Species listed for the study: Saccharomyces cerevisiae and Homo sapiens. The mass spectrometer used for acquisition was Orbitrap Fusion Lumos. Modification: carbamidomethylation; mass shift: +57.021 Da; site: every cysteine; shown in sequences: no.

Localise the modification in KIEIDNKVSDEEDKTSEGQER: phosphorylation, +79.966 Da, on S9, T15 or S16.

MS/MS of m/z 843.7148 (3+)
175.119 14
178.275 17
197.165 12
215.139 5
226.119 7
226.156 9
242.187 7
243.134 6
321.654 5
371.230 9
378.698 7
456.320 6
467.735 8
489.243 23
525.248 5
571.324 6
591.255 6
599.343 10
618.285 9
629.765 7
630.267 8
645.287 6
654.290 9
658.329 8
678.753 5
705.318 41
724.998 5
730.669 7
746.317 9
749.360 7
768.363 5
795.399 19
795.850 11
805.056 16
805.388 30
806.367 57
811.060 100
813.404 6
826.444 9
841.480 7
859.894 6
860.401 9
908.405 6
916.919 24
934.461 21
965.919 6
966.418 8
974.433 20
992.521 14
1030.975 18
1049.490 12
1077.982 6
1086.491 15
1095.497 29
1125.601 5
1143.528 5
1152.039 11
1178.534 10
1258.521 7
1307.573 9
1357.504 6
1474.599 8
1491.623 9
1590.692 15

It is on S9, making the peptide KIEIDNKVS(ph)DEEDKTSEGQER. The observation of y7 at 806.367, y8 at 934.461 and y10 at 1178.534 is consistent with S9 and inconsistent with T15. Compatible with y6 at 705.318, y7 at 806.367 and y8 at 934.461: S9. Not compatible: S16.

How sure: 99%
Interpreted peaks:
m/z 175.12: y1
m/z 489.24: y4
m/z 618.29: y5
m/z 705.32: y6
m/z 806.37: y7
m/z 934.46: y8
m/z 467.74: y8^2
m/z 1049.49: y9
m/z 525.25: y9^2
m/z 1178.53: y10
m/z 1307.57: y11
m/z 654.29: y11^2
m/z 242.19: b2
m/z 371.23: b3
m/z 599.34: b5
m/z 841.48: b7
m/z 645.29: y11-H2O^2
m/z 1491.62: y13-H3PO4
m/z 746.32: y13-H3PO4^2
m/z 1590.69: y14-H3PO4
m/z 795.85: y14-H3PO4^2
m/z 859.89: y15-H3PO4^2
m/z 916.92: y16-H3PO4^2
m/z 974.43: y17-H3PO4^2
m/z 1030.98: y18-H3PO4^2
m/z 1095.50: y19-H3PO4^2
m/z 1152.04: y20-H3PO4^2
m/z 749.36: b13-H3PO4^2
m/z 813.40: b14-H3PO4^2
m/z 811.06: precursor-H3PO4^3
m/z 215.14: internal-IE-CO
m/z 243.13: internal-IE
m/z 860.40: y15-H3PO4^2 isotope